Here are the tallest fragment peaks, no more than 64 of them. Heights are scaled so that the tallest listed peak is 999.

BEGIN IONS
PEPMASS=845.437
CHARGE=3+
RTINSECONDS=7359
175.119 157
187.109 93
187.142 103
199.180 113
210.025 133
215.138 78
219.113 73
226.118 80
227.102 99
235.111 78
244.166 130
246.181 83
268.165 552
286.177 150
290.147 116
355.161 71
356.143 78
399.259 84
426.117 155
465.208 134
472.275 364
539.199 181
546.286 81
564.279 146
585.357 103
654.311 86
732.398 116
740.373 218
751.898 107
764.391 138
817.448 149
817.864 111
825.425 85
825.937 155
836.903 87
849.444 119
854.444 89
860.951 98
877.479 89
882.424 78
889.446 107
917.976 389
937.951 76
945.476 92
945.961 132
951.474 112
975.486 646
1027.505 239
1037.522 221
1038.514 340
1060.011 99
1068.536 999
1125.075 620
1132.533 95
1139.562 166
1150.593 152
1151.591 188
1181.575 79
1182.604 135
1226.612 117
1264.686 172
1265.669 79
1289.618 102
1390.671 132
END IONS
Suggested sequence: ATILWDNAFSEVDRVPFVVAER 0.90
Elemental formula: C116H176N30O34; Share of listed intensity explained: 39%; Backbone bonds with an ion: 9 of 21
Peak labels: y1 (175.119); y7 (817.448); y13++ (751.898); y14++ (825.425); y15++ (860.951); y16++ (917.976); y17++ (975.486); y18++ (1068.536); y19++ (1125.075); b3 (286.177); b4 (399.259); y18-NH3++ (1060.011); b3-H2O (268.165)
Looks chimeric with: TTDFSDFLSIVGC[+57.0215]TK, charge 2, m/z 845.90; its peaks: y4 (465.208); y5 (564.279); y7 (764.391); y8 (877.479); y11 (1226.612)

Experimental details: Biological source: Cricetulus griseus. Experimental condition: strain: CHO-K1 (monoclonal antibody producing); material: cells; medium: SFM-II; treatment: 37 °C (no shift). Cleavage enzyme: trypsin. Which instrument and fragmentation? Orbitrap Eclipse and HCD.